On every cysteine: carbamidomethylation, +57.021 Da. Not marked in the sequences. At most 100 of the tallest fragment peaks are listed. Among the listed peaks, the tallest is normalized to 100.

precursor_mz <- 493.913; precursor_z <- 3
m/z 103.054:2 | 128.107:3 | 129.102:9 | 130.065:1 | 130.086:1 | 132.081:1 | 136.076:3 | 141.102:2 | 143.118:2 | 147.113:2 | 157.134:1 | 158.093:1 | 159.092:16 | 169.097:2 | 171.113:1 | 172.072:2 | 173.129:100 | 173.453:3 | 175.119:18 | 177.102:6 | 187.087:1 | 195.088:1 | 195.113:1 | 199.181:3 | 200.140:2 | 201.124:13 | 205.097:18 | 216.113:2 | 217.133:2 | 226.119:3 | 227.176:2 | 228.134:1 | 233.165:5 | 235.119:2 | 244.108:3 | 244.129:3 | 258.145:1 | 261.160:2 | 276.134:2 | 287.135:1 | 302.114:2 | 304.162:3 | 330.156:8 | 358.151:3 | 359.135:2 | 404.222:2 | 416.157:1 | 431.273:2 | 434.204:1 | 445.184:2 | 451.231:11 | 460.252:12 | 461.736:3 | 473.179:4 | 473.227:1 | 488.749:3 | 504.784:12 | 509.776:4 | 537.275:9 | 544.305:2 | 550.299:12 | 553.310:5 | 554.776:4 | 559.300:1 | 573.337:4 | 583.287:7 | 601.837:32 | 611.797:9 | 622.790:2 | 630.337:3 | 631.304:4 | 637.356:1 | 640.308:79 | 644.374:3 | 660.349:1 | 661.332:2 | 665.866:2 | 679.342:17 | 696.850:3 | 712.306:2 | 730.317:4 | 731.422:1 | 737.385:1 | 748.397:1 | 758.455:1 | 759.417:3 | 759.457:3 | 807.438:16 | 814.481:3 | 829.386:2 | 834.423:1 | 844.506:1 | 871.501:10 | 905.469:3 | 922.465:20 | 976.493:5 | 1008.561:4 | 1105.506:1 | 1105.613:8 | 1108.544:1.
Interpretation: SLGGGWDKEVFER
How sure: 0.99
Modifications: none; Share of listed intensity explained: 60%; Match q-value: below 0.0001; From protein: RND efflux system, outer membrane lipoprotein, CmeC (SMUL_1361, A0AA86AN05); Position in protein: 456-468; Protein's organism: Sulfurospirillum multivorans; Measured neutral mass: 1478.717 Da; Residues the ladder does not order: none
Peak labels:
m/z 175.119: y1 +R
m/z 304.162: y2 +E
m/z 451.231: y3 +F
m/z 226.119: y3^2
m/z 550.299: y4 +V
m/z 679.342: y5 +E
m/z 807.438: y6 +K
m/z 404.222: y6^2
m/z 922.465: y7 +D
m/z 461.736: y7^2
m/z 1108.544: y8 +W
m/z 554.776: y8^2
m/z 583.287: y9^2 +G
m/z 611.797: y10^2 +G
m/z 640.308: y11^2 +G
m/z 696.850: y12^2 +L
m/z 201.124: b2 +SL
m/z 258.145: b3 +G
m/z 158.093: y1-NH3
m/z 287.135: y2-NH3
m/z 434.204: y3-NH3
m/z 661.332: y5-H2O
m/z 631.304: y11-H2O^2
m/z 173.129: a2
m/z 143.118: int(LG-CO)
m/z 171.113: int(LG)
m/z 172.072: int(GGG)
m/z 216.113: int(GW-CO)
m/z 228.134: int(LGG)
m/z 244.108: int(GW)
m/z 244.129: int(DK)
m/z 302.114: int(WD)
m/z 358.151: int(GGGW)
m/z 359.135: int(GWD)
m/z 416.157: int(GGWD)
m/z 159.092: W immonium

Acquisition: Species listed for the study: Sulfurospirillum multivorans and Sulfurospirillum cavolei NBRC 109482. Experimental condition: material: cells; extract: crude extract, short SDS gel cleanup. Proteins were cut into peptides with trypsin. Note that the data were acquired on Orbitrap Fusion with HCD fragmentation.